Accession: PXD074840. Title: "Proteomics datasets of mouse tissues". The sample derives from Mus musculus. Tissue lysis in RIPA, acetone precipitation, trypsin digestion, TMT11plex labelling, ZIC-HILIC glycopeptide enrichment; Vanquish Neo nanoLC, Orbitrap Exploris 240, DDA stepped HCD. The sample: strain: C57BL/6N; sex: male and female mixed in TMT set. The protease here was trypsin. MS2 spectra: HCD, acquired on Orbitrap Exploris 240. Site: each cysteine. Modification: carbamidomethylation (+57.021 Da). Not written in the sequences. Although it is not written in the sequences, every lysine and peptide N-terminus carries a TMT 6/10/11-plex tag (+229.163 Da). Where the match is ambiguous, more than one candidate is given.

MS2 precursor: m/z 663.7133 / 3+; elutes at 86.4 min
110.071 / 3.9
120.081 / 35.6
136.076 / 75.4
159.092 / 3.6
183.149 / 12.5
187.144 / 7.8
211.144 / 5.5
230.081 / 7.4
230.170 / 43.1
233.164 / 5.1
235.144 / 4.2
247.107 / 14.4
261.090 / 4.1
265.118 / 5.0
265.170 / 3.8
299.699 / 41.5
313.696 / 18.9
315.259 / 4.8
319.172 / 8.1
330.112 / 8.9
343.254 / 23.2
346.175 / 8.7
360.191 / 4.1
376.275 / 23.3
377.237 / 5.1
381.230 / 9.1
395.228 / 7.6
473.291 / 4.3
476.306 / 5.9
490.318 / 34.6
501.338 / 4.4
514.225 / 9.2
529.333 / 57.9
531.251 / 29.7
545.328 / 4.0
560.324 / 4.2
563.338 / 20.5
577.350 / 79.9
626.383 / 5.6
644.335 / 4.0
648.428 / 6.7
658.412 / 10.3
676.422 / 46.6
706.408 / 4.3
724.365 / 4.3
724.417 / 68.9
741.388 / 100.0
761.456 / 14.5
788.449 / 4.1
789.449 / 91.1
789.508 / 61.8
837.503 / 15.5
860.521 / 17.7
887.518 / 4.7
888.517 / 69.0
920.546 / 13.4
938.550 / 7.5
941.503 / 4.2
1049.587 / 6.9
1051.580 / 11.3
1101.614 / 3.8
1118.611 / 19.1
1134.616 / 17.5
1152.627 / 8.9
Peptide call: IWPYVYTLFSNK (0.99)
Modifications: only the fixed ones; Molecular formula: C93[13C]8H147N17[15N]2O22; Calculated monoisotopic mass: 1988.1177 Da; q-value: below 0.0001; Species: Mus musculus; Precursor neutral mass: 1988.118 Da; Residues the ladder does not order: none
Peaks accounted for:
376.275  y1
490.318  y2
577.350  y3
724.417  y4
837.503  y5
938.550  y6
1101.614  y7
343.254  b1
529.333  b2
626.383  b3
789.449  b4
888.517  b5
1051.580  b6
1152.627  b7
473.291  y2-NH3
560.324  y3-NH3
706.408  y4-H2O
920.546  y6-H2O
1134.616  b7-H2O
315.259  a1
501.338  a2
761.456  a4
860.521  a5
247.107  internal YT-H2O
265.118  internal YT
360.191  internal PYV
120.081  imm(F)
136.076  imm(Y)
159.092  imm(W)
230.170  cleaved tag